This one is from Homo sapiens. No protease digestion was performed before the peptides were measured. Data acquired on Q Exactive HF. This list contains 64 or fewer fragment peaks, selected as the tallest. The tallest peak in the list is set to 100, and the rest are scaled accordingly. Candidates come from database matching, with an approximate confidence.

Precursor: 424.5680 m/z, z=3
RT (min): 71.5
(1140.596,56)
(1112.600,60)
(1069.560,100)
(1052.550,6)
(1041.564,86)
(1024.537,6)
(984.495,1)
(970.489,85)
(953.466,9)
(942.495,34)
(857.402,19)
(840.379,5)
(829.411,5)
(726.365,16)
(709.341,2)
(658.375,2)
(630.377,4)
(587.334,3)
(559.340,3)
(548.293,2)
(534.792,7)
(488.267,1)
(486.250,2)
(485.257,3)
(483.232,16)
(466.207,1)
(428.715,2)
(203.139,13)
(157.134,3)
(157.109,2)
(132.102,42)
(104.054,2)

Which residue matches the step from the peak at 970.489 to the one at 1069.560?
gap=99.071; residue=valine (V); residue mass=99.068

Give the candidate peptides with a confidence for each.
  RPNDSRMLVAL (confident)

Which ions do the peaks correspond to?
104.054 (immonium M); 132.102 (y1); 203.139 (y2); 466.207 (b4-NH3); 483.232 (b4); 488.267 (int(SRML)); 709.341 (b6-NH3); 726.365 (b6); 829.411 (a7); 840.379 (b7-NH3); 857.402 (b7); 942.495 (a8); 953.466 (b8-NH3); 970.489 (b8); 1041.564 (a9); 1069.560 (b9); 1112.600 (a10); 1140.596 (b10)

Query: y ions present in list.
y1 and y2.

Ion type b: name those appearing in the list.
b4, b6, b7, b8, b9 and b10.